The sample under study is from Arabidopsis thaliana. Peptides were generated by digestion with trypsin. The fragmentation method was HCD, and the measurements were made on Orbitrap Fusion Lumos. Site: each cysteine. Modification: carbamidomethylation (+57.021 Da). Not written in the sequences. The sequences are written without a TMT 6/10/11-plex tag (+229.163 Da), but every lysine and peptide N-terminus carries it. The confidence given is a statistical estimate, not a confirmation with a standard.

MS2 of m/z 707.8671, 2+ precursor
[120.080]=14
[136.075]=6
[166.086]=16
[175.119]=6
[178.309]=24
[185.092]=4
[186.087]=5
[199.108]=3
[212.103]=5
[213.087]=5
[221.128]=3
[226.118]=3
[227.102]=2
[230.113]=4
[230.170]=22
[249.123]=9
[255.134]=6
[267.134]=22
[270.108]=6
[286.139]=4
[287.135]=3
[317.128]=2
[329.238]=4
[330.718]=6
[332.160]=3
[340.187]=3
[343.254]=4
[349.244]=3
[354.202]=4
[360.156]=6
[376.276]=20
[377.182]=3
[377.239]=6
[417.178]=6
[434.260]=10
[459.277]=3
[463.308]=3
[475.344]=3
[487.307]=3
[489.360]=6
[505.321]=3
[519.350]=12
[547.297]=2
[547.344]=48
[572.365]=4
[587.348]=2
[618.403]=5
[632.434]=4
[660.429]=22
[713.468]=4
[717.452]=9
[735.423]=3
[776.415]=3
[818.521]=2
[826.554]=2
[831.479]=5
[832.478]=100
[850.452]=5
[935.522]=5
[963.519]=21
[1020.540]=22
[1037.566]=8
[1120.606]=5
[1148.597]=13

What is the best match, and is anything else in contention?
#1 FGIIGDMGQTF | confident

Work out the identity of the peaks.
* 120.08 = immonium F
* 166.09 = y1
* 186.09 = internal GQ
* 212.10 = internal QT-H2O
* 230.11 = internal QT
* 230.17 = whole tag
* 249.12 = y2-H2O
* 267.13 = y2
* 286.14 = internal IGD
* 287.14 = internal GQT
* 317.13 = internal MGQ
* 349.24 = a1
* 377.18 = y3-H2O
* 377.24 = b1
* 417.18 = internal IGDM
* 434.26 = b2
* 519.35 = a3
* 547.34 = b3
* 632.43 = a4
* 660.43 = b4
* 717.45 = b5
* 832.48 = b6
* 935.52 = a7
* 963.52 = b7
* 1020.54 = b8
* 1120.61 = a9
* 1148.60 = b9

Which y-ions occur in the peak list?
y1 and y2.

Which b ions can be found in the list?
b1, b2, b3, b4, b5, b6, b7, b8 and b9.

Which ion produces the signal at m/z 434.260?
The m/z 434.260 peak is b2, meaning the first 2 residues (FG), charge 1+.

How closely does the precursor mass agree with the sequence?
Computed m/z 707.8655, giving +2.2 ppm error.